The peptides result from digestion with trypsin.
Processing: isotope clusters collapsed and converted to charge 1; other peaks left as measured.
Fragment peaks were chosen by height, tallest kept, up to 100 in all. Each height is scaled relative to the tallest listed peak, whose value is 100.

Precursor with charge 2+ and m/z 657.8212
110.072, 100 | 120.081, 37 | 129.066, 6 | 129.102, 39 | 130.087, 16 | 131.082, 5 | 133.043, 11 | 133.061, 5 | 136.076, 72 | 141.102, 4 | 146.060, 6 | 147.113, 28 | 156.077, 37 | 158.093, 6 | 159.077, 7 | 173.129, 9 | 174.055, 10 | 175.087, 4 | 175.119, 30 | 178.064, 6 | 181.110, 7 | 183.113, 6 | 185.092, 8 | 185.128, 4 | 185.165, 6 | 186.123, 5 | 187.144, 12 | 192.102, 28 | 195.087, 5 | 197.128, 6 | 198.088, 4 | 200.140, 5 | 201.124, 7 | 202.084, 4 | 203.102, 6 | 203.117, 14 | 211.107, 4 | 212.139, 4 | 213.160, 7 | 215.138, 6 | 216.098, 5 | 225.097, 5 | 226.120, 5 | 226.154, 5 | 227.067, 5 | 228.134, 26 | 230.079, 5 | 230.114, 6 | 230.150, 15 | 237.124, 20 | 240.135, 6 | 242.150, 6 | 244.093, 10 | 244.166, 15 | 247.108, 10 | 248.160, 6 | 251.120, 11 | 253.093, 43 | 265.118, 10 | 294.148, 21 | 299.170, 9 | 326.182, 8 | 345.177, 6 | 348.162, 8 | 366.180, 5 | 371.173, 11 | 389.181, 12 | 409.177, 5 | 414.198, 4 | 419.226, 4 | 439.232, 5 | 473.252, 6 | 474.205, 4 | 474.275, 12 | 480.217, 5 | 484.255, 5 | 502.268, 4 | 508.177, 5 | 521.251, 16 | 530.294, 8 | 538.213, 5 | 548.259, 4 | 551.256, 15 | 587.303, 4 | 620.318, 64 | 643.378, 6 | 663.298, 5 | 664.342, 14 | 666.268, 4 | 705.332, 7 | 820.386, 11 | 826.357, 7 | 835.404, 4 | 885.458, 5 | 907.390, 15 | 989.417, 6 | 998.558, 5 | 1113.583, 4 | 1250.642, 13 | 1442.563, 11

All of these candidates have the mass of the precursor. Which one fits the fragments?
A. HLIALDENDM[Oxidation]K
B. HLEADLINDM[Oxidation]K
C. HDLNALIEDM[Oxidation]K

Choose C, HDLNALIEDM[Oxidation]K.

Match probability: 99%
Explained peaks: 147.113 -> y1, 294.148 -> y2, 409.177 -> y3, 538.213 -> y4, 253.093 -> b2, 366.180 -> b3, 480.217 -> b4, 551.256 -> b5, 664.342 -> b6, 129.102 -> y1-H2O, 130.087 -> y1-NH3, 230.150 -> y2-CH4SO, 345.177 -> y3-CH4SO, 587.303 -> y5-CH4SO, 998.558 -> y9-CH4SO, 1113.583 -> y10-CH4SO, 348.162 -> b3-H2O, 225.097 -> a2, 299.170 -> internal LNA, 414.198 -> internal DLNA, 110.072 -> Imm-H